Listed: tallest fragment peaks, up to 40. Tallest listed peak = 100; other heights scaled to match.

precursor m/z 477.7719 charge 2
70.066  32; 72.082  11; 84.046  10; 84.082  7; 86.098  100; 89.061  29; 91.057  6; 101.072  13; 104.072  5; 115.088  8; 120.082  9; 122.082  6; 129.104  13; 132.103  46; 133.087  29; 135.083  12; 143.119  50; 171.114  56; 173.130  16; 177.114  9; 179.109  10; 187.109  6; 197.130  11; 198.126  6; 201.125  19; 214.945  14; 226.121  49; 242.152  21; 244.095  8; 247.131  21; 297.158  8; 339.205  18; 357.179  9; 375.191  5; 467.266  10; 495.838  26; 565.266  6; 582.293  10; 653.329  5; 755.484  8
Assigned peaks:
- y1 +L, 132.103
- y2 +D, 247.131
- y3 +Q, 375.191
- b2 +GI, 171.114
- b3 +A, 242.152
- b4 +P, 339.205
- b5 +Q, 467.266
- y3-H2O, 357.179
- a2, 143.119
- int(PQ-CO), 198.126
- int(PQ), 226.121
- int(QD), 244.095
- int(APQ), 297.158
- int(PQIQD), 582.293
- imm. P, 70.066
- imm. Q-NH3, 84.046
- imm. L/I, 86.098
- imm. Q, 101.072
Call: GIAPQIQDL
Conf.: moderate
Also possible: GLAPQIQDL (very weak)
The sequence fits with Ile and with Leu.
Neutral mass: 953.529 Da

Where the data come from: The biological material was derived from Homo sapiens. Sample conditions: strain: HAP1; material: cultured cells; extract: HLA class I immunopeptides (W6/32 immunoprecipitation). These peptides were analyzed without prior protease digestion. Spectra were recorded on Q Exactive HF using HCD fragmentation.